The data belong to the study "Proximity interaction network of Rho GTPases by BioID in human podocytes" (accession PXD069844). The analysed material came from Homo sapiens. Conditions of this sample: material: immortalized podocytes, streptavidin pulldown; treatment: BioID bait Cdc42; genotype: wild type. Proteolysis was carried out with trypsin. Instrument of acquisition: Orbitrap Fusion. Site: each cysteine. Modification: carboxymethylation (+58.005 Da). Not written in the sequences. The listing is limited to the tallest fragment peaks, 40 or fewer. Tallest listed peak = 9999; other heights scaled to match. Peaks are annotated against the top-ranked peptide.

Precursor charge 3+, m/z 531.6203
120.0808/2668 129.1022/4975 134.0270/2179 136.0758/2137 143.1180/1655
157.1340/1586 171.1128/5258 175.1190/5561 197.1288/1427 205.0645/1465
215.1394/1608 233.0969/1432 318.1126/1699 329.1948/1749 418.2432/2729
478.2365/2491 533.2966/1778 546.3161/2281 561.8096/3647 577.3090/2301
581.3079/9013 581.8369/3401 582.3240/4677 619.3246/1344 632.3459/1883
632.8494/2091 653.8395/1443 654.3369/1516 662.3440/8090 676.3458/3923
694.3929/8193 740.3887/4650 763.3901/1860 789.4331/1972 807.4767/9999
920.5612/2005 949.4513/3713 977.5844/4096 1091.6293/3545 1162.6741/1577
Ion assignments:
Imm-Y: 136.0758
a2: 143.1180
b2: 171.1128
y1: 175.1190
internal-GVC: 318.1126
y3: 418.2432
y9++: 546.3161
y4: 581.3079
y10++: 581.8369
y11++: 662.3440
y5: 694.3929
y13++: 740.3887
y6: 807.4767
y7: 920.5612
y8: 977.5844
y9: 1091.6293
y10: 1162.6741
Leading candidate: LGVCANGLLIYKDR
Est. probability: 0.99
Could also be: n/a
Elemental formula: C70H117N19O21S | Precursor mass error: -0.1 ppm | Share of listed intensity explained: 59% | Bonds covered: 12 of 13 | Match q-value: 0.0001 | Protein match: Band 4.1-like protein 2 (EPB41L2, O43491) | Position in protein: 421-434 | Species: Homo sapiens
Apparently also in the isolation window: LGEWVGLCK (2+, m/z 531.77): y4 478.2365, y5 577.3090, y6 763.3901, y8 949.4513